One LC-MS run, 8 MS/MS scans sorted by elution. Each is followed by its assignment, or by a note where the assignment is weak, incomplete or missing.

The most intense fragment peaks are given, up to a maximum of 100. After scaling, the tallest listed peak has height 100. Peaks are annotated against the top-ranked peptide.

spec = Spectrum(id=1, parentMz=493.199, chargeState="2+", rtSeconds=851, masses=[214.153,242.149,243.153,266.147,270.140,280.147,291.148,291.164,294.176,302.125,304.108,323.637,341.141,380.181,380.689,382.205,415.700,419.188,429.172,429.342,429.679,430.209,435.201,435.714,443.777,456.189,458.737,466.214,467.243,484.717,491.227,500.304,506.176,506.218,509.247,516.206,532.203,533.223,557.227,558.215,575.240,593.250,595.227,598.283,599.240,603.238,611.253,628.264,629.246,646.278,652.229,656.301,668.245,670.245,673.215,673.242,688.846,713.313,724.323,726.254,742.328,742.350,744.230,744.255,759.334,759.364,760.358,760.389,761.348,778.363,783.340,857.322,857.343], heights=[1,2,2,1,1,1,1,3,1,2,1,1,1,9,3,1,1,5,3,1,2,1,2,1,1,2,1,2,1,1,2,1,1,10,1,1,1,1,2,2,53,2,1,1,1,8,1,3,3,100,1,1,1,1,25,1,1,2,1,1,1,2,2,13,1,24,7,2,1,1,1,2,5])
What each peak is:
y3 +EDR: 419.188
y4 +S: 506.218
y5 +S(ph): 673.215
y6 +A: 744.255
y7 +L: 857.343
y7++: 429.172
b3 +GAL: 242.149
y5-H3PO4: 575.240
y6-H3PO4: 646.278
y6-H3PO4++: 323.637
y7-H3PO4: 759.364
y7-H3PO4++: 380.181
y8-H3PO4++: 415.700
b5-H3PO4: 382.205
b7-H3PO4: 598.283
b8-H3PO4: 713.313
a3: 214.153
Matches:
#1 GALAS(ph)SEDR (confident, 98%)
Chemical formula: C35H61N12O19P

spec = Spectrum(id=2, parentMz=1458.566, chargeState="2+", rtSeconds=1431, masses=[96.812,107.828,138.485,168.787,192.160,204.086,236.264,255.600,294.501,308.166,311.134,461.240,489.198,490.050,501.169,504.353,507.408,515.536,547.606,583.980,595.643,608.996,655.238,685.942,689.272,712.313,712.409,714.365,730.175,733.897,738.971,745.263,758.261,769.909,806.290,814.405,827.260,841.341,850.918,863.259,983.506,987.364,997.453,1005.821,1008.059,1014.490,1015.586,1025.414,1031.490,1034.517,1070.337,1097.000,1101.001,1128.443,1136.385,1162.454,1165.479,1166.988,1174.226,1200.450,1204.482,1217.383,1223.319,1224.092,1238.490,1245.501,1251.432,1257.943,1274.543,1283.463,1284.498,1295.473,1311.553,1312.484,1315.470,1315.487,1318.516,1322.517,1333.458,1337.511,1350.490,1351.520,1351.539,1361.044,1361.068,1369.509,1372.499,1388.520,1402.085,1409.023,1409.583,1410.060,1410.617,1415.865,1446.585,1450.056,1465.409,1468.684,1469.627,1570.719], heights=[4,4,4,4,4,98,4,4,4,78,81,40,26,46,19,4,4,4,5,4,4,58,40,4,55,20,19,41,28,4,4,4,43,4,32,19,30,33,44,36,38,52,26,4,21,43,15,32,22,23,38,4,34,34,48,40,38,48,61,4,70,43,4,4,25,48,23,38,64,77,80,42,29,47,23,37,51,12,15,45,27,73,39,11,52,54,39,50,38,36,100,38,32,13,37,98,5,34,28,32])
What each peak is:
y4: 461.240
y10: 1128.443
y12 +ED: 1372.499
b5: 489.198
b7 +AE: 689.272
b11: 1136.385
b12 +D: 1251.432
b13 +V: 1350.490
y12-H3PO4: 1274.543
y14-H3PO4: 1468.684
y22-H3PO4++: 1165.479
b10-H2O: 987.364
b13-NH3: 1333.458
b25-H2O++: 1312.484
precursor-H3PO4++: 1409.583
precursor-NH3++: 1450.056
Matches:
#1 GSSEQAESDNMDVPPEDDS(ph)KEGAGEQK (probable, 90%)
Chemical formula: C111H175N32O56PS

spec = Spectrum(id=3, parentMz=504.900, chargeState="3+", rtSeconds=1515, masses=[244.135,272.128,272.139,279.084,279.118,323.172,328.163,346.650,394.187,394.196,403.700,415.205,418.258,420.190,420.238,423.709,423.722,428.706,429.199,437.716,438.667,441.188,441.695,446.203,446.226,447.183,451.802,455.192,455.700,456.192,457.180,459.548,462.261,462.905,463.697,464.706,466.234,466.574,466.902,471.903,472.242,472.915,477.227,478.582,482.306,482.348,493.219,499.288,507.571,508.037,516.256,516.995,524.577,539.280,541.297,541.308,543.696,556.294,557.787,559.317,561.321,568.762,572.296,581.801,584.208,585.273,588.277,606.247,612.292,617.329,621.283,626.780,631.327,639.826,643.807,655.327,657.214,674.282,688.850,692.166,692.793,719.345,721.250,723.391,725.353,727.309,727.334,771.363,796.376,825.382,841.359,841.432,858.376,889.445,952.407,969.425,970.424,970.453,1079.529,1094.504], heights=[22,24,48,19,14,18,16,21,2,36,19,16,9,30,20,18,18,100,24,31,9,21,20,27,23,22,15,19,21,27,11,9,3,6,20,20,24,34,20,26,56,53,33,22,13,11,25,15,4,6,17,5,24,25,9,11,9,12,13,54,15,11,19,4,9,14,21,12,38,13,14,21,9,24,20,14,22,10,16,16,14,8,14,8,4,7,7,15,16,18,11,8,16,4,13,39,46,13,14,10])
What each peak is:
y4: 462.261
y5 +P: 559.317
y7 +DS(ph): 841.359
y10++ +PFR: 621.283
b2 +RD: 272.139
b4 +PF: 516.256
b6++ +RD: 394.196
y5-H2O: 541.308
y10-H3PO4++: 572.296
y10-H2O++: 612.292
b5-NH3: 655.327
b5-NH3++: 328.163
b7-H3PO4++: 428.706
b8-H3PO4++: 477.227
precursor-H3PO4+++: 472.242
Matches:
#1 RDPFRDS(ph)PLSSR (confident, 99%)
Chemical formula: C60H98N21O23P

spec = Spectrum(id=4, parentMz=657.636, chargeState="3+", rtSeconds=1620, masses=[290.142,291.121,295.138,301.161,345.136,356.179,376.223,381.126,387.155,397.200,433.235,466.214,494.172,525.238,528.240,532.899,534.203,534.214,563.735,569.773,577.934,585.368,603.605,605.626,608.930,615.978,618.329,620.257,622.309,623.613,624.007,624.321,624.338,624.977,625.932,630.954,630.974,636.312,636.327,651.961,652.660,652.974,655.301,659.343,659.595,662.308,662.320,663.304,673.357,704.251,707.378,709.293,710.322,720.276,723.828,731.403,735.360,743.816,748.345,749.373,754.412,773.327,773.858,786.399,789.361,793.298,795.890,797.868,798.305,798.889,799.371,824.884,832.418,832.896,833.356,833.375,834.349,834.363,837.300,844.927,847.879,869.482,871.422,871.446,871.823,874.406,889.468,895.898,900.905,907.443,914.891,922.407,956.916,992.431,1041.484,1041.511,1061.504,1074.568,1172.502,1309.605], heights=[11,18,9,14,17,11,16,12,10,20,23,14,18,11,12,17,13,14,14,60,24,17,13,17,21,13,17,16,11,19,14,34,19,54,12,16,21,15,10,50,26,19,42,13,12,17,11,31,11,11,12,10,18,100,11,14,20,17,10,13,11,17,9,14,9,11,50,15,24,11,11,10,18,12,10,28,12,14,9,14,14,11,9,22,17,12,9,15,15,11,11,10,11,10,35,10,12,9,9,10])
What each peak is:
y4: 525.238
y5 +H: 662.308
y6 +H: 799.371
y8 +IE: 1041.484
y9++ +P: 569.773
y13++: 795.890
b3 +RGS(ph): 381.126
b6 +PQN: 720.276
b7 +L: 833.375
b11: 1309.605
b11++: 655.301
b12++ +H: 723.828
b14++ +FA: 832.896
b6-H3PO4: 622.309
b10-H3PO4: 1074.568
precursor-H3PO4+++: 624.977
precursor-NH3+++: 651.961
Matches:
#1 RGS(ph)PQNLPIEHHFAC(cam)K (confident, 99%)
Chemical formula: C82H128N27O26PS

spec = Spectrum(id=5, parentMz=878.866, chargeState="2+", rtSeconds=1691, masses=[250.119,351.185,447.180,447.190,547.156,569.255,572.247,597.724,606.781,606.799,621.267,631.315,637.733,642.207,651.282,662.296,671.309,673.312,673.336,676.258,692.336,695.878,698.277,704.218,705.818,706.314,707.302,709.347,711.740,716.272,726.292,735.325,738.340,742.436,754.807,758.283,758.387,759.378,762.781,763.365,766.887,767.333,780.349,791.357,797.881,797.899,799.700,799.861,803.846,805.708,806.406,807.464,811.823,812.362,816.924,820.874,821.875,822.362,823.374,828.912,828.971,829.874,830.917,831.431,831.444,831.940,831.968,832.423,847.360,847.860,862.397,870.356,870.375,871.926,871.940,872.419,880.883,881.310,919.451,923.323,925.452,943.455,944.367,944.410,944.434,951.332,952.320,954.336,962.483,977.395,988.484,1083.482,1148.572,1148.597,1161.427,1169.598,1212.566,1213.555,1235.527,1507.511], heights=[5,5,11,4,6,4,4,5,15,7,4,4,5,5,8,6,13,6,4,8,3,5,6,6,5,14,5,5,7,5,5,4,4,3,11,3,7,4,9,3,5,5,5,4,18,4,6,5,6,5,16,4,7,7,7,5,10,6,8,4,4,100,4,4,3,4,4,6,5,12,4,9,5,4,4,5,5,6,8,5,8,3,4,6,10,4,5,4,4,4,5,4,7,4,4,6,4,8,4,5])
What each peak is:
y7: 709.347
y8 +P: 806.406
y9 +H: 943.455
y12 +PGD: 1212.566
y12++: 606.781
y13++ +E: 671.309
y14++ +S(ph): 754.807
b5: 642.207
b8 +GDH: 951.332
y7-NH3: 692.336
y9-H2O: 925.452
y12-CH4SO: 1148.572
y13-H2O++: 662.296
y14-H3PO4++: 705.818
b4-H3PO4: 447.190
a8: 923.323
precursor-H3PO4++: 829.874
precursor-NH3++: 870.356
Matches:
#1 TFS(ph)EPGDHPGM(ox)LTSGK (probable, 90%)
Chemical formula: C71H110N19O29PS

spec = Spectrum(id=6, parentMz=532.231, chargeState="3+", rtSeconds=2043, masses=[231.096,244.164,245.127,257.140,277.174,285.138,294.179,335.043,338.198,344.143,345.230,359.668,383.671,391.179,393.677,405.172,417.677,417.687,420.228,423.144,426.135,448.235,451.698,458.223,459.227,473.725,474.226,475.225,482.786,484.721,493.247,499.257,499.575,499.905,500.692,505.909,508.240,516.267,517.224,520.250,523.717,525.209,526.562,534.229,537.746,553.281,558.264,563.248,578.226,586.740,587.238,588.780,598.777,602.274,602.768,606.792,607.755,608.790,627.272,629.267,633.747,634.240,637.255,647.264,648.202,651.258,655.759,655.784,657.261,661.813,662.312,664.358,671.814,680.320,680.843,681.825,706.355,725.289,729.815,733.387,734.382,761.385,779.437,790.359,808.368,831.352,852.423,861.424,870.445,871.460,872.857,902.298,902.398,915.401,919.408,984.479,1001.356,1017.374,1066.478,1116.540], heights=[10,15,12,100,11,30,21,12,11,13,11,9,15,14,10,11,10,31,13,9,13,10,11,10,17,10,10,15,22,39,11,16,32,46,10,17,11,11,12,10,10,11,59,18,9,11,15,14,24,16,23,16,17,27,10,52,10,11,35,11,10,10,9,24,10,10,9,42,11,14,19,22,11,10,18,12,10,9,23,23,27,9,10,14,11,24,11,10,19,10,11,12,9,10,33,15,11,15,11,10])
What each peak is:
y2 +FK: 294.179
y5 +LQE: 664.358
y6 +S(ph): 831.352
y7++ +H: 484.721
y9+++ +MN: 405.172
y10++ +P: 655.784
b2 +HF: 285.138
b5 +PMN: 627.272
b9++: 586.740
b10++ +E: 651.258
y6-H3PO4: 733.387
y7-H3PO4: 870.445
y8-H3PO4: 984.479
y9-H3PO4++: 558.264
y10-H3PO4++: 606.792
y10-NH3++: 647.264
y11-H3PO4++: 680.320
b8-H3PO4++: 473.725
b9-H3PO4++: 537.746
b9-NH3++: 578.226
b10-H3PO4++: 602.274
a2: 257.140
precursor-H3PO4+++: 499.575
precursor-NH3+++: 526.562
b8-H3PO4++ M+1: 474.226
precursor-H3PO4+++ M+1: 499.905
Matches:
#1 HFPMNHS(ph)LQEFK (confident, 99%)
Chemical formula: C69H100N19O21PS

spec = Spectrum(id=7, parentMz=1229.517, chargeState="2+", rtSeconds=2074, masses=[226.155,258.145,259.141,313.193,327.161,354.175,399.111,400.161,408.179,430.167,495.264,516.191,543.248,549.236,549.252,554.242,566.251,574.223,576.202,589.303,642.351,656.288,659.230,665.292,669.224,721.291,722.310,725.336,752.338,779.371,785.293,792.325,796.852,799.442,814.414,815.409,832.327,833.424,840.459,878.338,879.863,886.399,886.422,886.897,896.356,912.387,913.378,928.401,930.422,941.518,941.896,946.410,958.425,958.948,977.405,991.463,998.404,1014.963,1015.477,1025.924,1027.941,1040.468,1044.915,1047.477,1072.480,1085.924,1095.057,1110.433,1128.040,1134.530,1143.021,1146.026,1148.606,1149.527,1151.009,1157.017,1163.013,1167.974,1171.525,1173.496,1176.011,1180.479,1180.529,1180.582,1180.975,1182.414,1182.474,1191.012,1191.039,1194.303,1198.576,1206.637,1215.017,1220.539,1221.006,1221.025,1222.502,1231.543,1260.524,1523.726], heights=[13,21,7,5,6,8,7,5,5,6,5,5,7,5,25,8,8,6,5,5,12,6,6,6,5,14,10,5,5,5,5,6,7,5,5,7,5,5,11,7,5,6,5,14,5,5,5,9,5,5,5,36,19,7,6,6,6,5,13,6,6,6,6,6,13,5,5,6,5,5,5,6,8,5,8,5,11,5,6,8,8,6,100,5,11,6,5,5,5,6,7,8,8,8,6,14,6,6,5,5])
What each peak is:
y5: 549.252
y7 +GD: 721.291
y9 +PQ: 946.410
y10 +T: 1047.477
y17++: 886.399
y19++ +GS: 958.425
y20++ +L: 1014.963
y21++ +D: 1072.480
y22++ +F: 1146.026
b8: 912.387
y2-H2O: 258.145
y8-NH3: 832.327
y9-H2O: 928.401
y11-NH3++: 566.251
y12-NH3: 1260.524
b6-H2O: 669.224
b8-H3PO4: 814.414
b20-NH3++: 1025.924
precursor-H3PO4++: 1180.529
precursor-NH3++: 1221.006
Matches:
#1 S(ph)FDLGSPKPGDETTPQGDSADEK (probable, 90%)
Chemical formula: C99H153N26O45P

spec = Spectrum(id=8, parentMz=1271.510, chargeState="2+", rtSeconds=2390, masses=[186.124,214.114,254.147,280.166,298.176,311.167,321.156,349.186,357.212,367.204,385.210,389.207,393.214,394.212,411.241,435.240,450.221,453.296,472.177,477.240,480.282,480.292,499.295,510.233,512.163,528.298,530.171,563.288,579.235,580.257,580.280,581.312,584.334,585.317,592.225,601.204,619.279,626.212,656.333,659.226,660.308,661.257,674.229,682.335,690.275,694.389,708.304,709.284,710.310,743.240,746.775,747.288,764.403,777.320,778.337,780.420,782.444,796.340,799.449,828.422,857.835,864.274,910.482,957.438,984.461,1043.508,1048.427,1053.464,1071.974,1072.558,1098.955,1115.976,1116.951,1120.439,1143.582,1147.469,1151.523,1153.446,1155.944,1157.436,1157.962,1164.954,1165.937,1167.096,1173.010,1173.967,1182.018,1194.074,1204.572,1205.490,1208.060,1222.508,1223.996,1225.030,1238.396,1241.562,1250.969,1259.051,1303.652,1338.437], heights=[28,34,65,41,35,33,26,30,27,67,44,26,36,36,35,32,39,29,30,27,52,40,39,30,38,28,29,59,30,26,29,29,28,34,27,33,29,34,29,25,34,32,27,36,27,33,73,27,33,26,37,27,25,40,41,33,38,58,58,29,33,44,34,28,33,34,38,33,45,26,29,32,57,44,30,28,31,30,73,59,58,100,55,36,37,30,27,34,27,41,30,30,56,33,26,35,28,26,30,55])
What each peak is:
y4: 450.221
y6 +EE: 708.304
y11: 1338.437
y20++: 1164.954
b3 +VNP: 311.167
b11: 1204.572
y7-H3PO4: 777.320
y14-NH3++: 864.274
y20-H3PO4++: 1115.976
y20-H2O++: 1155.944
y21-H3PO4++: 1173.010
b4-NH3: 393.214
b7-NH3: 694.389
b8-H2O: 780.420
a2: 186.124
precursor-H3PO4++: 1222.508
Matches:
#1 VNPVTSLSENYTC(cam)SDS(ph)EESSEK (possible, 55%)
#2 VNPVTSLSENYTC(cam)SDSEESS(ph)EK (unlikely, 15%)
#3 VNPVTSLSENYTC(cam)SDSEES(ph)SEK (unlikely, 10%)
#4 something unlisted (unlikely, 20%)

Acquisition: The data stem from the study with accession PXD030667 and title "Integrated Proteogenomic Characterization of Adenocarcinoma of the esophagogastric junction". Source organism: Homo sapiens. Proteins were cut into peptides with trypsin. Data acquired on autoflex.